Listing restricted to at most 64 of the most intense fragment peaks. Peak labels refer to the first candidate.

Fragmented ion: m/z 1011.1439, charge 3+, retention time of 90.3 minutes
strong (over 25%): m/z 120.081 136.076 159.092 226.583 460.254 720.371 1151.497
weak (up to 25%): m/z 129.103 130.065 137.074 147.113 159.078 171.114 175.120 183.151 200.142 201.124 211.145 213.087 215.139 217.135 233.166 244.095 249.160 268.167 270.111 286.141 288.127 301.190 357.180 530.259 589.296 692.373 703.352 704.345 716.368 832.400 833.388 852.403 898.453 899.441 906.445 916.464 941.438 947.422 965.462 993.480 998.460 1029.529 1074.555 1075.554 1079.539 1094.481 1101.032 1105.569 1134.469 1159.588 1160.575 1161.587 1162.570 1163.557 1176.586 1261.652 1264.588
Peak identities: 120.081 (immonium F); 171.114 (internal LG); 175.120 (y1+); 244.095 (b2+); 286.141 (internal PTS); 357.180 (b3+); 460.254 (y4+); 589.296 (y5+); 898.453 (b8-H2O+); 899.441 (b8-NH3+); 916.464 (b8+); 947.422 (y8+); 1029.529 (b9+); 1094.481 (y9+); 1134.469 (y10-NH3+); 1151.497 (y10+); 1159.588 (b10-NH3+); 1163.557 (y21-NH3++); 1264.588 (y11+)
Match: ENIFANNLLFGNSGEFLGFDENEPTSR
Certainty: probable
Lower-ranked matches: nothing close
PTMs: none | Calculated mass: 3030.3995 Da | Error: +3.4 ppm | Intensity explained: 42% | Neutral mass: 3030.410 Da | Residues whose order the peaks leave open: E1-N2, F4-L8, F10-F16, D20-N22, P24-S26

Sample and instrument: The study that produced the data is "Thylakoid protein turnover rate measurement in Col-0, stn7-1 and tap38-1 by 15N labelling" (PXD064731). The sample comes from Arabidopsis thaliana. Recorded for this sample: strain: Col-0; genotype: wild type; treatment: 15N metabolic labelling. The protease used was trypsin. The instrument in this experiment was Orbitrap Exploris 240; ions were fragmented by HCD.